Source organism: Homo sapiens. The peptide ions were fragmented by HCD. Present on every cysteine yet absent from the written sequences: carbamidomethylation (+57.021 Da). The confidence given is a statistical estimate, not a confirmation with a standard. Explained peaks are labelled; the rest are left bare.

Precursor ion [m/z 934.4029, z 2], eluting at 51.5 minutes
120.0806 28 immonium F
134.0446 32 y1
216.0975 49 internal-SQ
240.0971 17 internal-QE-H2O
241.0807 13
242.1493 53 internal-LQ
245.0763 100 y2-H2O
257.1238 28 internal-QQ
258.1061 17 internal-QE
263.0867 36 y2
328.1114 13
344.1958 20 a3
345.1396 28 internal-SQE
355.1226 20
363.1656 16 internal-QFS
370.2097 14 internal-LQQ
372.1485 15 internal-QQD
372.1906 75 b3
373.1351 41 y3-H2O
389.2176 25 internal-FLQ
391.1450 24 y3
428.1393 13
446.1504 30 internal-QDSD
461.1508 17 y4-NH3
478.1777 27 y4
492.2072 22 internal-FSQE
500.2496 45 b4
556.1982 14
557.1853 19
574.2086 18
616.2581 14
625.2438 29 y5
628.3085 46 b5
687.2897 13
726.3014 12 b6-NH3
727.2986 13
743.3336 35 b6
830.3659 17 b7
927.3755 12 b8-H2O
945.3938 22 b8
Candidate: (pyro)-QFLQQDSDLGQFSQED, probability 0.99
PTMs: cyclisation to pyroglutamate on the N-terminus
Molecular formula: C80H114N20O32
Backbone bonds with an ion: 11 of 15
Source protein: Protein TESPA1 (TESPA1, A2RU30)
Residues: 328-343
Species: Homo sapiens
Residues whose order the peaks leave open: Q1-L3, L9-Q11